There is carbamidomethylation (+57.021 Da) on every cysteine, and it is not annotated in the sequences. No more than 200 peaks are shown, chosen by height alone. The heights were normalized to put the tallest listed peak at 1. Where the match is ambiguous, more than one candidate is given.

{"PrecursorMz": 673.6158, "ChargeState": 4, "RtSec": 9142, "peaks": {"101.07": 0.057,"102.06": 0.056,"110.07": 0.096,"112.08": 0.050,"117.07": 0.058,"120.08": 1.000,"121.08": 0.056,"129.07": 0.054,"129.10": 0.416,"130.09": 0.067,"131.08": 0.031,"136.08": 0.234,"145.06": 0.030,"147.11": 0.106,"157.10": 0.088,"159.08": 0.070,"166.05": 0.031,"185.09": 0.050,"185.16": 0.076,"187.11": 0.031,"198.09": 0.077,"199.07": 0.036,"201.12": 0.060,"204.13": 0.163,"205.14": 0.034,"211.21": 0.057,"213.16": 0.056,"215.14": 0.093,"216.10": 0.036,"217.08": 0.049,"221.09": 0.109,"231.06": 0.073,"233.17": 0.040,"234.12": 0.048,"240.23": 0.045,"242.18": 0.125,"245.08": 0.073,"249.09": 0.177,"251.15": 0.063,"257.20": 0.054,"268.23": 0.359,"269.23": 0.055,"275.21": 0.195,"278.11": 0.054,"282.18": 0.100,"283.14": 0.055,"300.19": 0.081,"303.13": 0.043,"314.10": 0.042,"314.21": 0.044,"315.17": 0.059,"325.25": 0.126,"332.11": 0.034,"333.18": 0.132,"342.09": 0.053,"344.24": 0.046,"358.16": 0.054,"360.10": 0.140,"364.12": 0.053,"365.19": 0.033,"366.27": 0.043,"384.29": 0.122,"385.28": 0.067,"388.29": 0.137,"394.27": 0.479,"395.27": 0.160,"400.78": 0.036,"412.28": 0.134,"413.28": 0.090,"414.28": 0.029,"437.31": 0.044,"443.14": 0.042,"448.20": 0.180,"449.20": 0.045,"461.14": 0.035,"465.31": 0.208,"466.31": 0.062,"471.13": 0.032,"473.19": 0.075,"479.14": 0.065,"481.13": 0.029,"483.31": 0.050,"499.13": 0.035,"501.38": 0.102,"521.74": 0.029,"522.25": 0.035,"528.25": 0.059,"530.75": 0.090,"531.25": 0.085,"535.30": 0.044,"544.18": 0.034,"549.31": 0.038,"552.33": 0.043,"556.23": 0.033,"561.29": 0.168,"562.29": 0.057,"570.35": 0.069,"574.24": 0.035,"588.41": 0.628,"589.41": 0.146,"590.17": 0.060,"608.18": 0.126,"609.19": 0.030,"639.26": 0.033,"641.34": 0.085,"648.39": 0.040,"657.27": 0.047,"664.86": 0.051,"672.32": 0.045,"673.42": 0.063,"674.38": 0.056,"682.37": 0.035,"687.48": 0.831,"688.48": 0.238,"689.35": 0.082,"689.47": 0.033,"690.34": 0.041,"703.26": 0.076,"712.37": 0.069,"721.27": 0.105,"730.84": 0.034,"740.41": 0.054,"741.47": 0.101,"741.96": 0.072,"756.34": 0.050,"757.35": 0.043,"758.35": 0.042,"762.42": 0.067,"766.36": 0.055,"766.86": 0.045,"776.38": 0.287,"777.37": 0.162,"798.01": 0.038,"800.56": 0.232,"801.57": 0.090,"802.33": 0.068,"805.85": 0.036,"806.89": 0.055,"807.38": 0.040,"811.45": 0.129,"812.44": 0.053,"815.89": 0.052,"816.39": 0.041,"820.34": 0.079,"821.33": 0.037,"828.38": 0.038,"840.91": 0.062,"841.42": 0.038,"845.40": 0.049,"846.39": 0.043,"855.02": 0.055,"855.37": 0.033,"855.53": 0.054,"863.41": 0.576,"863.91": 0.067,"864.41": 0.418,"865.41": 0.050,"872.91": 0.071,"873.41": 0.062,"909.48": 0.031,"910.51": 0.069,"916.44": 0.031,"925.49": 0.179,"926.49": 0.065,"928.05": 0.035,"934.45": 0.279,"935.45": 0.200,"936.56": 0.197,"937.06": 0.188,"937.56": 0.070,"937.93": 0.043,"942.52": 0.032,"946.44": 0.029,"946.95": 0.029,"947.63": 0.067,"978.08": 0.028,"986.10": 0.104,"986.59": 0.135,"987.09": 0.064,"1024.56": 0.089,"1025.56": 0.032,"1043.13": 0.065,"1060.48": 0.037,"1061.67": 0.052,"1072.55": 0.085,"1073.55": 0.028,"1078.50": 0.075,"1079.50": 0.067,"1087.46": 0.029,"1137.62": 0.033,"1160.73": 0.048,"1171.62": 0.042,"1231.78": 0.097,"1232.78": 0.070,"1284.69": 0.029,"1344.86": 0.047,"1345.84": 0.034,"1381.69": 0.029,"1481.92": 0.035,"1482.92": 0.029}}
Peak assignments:
y1 +K 147.11
y2 +K 275.21
y3 +L 388.29
y4 +L 501.38
y5 +S 588.41
y6 +V 687.48
y6^2 344.24
y7 +L 800.56
y7^2 400.78
y8 +F 947.63
y9 +N 1061.67
y10 +V 1160.73
y11 +A 1231.78
y12 +L 1344.86
y13 +H 1481.92
y13^2 741.47
y14^2 +I 798.01
y15^2 +N 855.02
y15^3 570.35
y16^2 +Y 936.56
y17^2 +V 986.10
b2 +M[Oxidation]T 249.09
b3 +D 364.12
b4 +D 479.14
b5 +E 608.18
b6 +L 721.27
b7 +V 820.34
b12^2 730.84
b13^2 +A 766.36
b14^2 +V 815.89
b15^2 +N 872.91
b16^2 +F 946.44
y1-18 129.10
y1-17 130.09
y2-18 257.20
y8-18^2 465.31
y16-17^2 928.05
b2-64 185.09
b5-64 544.18
b5-18 590.17
b6-64 657.27
b6-18 703.26
b7-64 756.34
b7-18 802.33
b14-18^2 806.89
b16-17^2 937.93
a2 221.09
internal LV-28 185.16
internal VS 187.11
internal TD-18 199.07
internal SL 201.12
internal LV 213.16
internal TD 217.08
internal DD 231.06
internal LK 242.18
internal DE 245.08
internal IH 251.15
internal YN 278.11
internal LVS-18 282.18
internal LVS 300.19
internal TDD-18 314.10
internal SLL 314.21
internal TDD 332.11
internal DDE-18 342.09
internal DEL 358.16
internal DDE 360.10
internal NIH 365.19
internal DDEL 473.19
internal YNIH 528.25
imm E 102.06
imm H 110.07
imm F 120.08
imm Y 136.08
imm F isotope 121.08
y5 isotope 589.41
b5 isotope 609.19
y6 isotope 688.48
y6 2nd isotope 689.47
y13^2 isotope 741.96
b7-64 isotope 757.35
b7-64 2nd isotope 758.35
b13^2 isotope 766.86
y7 isotope 801.57
b14-18^2 isotope 807.38
b14^2 isotope 816.39
y15^2 isotope 855.53
b15^2 isotope 873.41
y17^2 isotope 986.59
y17^2 2nd isotope 987.09
y11 isotope 1232.78
y13 isotope 1482.92
Proposed peptide: M[Oxidation]TDDELVYNIHLAVNFLVSLLKK
Estimated probability: 99%
Chemical formula: C123H199N29O36S; Calculated monoisotopic mass: 2690.4353 Da; Bonds covered: 21 of 22; Order not shown by the fragments: M1-T2

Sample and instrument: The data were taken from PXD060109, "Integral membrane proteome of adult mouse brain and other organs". Sample from Mus musculus. Recorded for this sample: genotype: wild type; material: bladder; extract: integral membrane fraction (carbonate-extracted); time: adult. Proteolysis was carried out with trypsin.